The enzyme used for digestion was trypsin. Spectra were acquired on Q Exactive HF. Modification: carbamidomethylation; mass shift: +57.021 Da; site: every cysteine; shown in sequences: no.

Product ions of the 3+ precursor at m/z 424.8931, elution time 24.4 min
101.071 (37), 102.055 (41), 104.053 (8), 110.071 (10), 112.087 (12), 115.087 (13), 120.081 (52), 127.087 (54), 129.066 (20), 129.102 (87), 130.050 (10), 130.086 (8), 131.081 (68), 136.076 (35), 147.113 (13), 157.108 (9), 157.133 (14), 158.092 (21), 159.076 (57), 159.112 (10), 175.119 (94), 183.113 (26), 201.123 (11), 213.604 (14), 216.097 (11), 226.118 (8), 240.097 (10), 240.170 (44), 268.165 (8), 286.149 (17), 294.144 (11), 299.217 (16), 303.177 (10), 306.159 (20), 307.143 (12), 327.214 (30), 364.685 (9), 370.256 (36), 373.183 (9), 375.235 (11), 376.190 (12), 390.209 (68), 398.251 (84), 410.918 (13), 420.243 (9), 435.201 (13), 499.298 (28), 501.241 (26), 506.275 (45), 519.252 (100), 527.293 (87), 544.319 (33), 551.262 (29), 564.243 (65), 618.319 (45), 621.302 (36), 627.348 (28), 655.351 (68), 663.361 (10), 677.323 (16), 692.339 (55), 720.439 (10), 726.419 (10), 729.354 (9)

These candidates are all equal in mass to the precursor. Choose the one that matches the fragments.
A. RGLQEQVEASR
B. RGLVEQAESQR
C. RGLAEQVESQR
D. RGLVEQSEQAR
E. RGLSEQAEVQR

The answer is C.

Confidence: confident, 99%
Explained peaks: {"y4+": 519.25, "y1+": 175.12, "b5+": 527.29, "b4+": 398.25, "y3+": 390.21, "b6+": 655.35, "y5+": 618.32, "E immonium": 102.06, "Q immonium": 101.07, "a4+": 370.26, "b3+": 327.21, "a5+": 499.30, "y4-H2O+": 501.24, "y1-NH3+": 158.09, "y2-NH3+": 286.15, "a3+": 299.22, "R-NH3 immonium": 112.09, "y2+": 303.18, "y6-H2O++": 364.69, "y6-NH3+": 729.35, "y1-H2O+": 157.11, "y3-NH3+": 373.18}